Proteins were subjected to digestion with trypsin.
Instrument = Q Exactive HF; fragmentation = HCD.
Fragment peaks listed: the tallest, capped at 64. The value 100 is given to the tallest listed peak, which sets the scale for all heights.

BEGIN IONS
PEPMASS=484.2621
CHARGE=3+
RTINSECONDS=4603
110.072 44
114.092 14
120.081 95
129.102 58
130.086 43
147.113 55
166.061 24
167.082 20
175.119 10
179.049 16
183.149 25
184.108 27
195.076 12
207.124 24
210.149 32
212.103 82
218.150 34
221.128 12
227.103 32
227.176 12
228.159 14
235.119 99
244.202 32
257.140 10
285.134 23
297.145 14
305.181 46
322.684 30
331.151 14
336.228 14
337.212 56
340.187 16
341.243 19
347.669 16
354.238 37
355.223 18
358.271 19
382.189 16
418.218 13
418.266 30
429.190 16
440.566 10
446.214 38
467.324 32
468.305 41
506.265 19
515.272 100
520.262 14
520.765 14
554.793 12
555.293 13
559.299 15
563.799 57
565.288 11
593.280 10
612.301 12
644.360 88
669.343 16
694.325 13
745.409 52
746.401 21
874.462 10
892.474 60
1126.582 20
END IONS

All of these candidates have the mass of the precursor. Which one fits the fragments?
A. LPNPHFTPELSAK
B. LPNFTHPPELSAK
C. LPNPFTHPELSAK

Candidate A, LPNPHFTPELSAK.

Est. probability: 0.99
Fragment ions: 110.072 Imm-H, 120.081 Imm-F, 129.102 y1-H2O, 130.086 y1-NH3, 147.113 y1, 183.149 a2, 184.108 int(PN-CO), 207.124 int(PH-CO), 212.103 int(PN), 218.150 y2, 227.103 int(PE), 235.119 int(PH), 257.140 int(HF-CO), 285.134 int(HF), 305.181 y3, 322.684 y6^2, 340.187 int(PEL), 382.189 int(PHF), 418.266 y4, 446.214 int(PNPH), 506.265 y9-H2O^2, 515.272 y9^2, 554.793 y10-H2O^2, 555.293 y10-H2O^2 iso1, 559.299 b5, 563.799 y10^2, 565.288 b10-NH3^2, 593.280 int(PNPHF), 612.301 y11-NH3^2, 644.360 y6, 669.343 y12^2, 694.325 int(PNPHFT), 745.409 y7, 874.462 y8-H2O, 892.474 y8, 1126.582 y10